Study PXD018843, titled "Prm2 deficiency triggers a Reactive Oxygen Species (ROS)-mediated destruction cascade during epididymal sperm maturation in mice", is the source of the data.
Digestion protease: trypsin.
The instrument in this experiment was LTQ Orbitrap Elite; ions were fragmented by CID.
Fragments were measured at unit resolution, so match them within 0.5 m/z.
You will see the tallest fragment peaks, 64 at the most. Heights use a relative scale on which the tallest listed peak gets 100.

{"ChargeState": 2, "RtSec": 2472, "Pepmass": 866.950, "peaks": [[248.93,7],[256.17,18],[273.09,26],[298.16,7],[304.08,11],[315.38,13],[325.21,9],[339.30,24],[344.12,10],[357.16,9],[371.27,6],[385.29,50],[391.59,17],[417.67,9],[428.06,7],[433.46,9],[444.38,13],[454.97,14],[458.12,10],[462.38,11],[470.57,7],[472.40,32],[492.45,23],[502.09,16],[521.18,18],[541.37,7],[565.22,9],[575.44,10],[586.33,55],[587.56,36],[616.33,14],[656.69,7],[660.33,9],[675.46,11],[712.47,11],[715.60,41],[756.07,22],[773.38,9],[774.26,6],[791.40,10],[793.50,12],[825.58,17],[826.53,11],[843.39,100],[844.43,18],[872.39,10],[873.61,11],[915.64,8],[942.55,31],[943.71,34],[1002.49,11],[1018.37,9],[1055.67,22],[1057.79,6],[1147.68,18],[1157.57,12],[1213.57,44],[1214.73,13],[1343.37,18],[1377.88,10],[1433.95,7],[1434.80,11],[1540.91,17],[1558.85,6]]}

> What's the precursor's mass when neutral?
Neutral mass = 2 × (m/z − 1.00728) = 1731.885 Da.

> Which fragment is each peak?
339.30 = b(4)-H2O, 357.16 = b(4), 385.29 = y(3), 472.40 = y(4), 502.09 = b(5)-H2O, 586.33 = y(6), 660.33 = b(7)-H2O, 715.60 = y(7), 773.38 = b(8)-H2O, 791.40 = b(8), 843.39 = y(8), 844.43 = y(8) isotope, 872.39 = b(9)-H2O, 942.55 = y(9), 1055.67 = y(10), 1147.68 = b(11), 1213.57 = y(12), 1214.73 = y(12) isotope, 1433.95 = y(14), 1540.91 = b(16)-H2O, 1558.85 = b(16)

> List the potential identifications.
TPTGYGTLVQEGGSPIR, probability 99%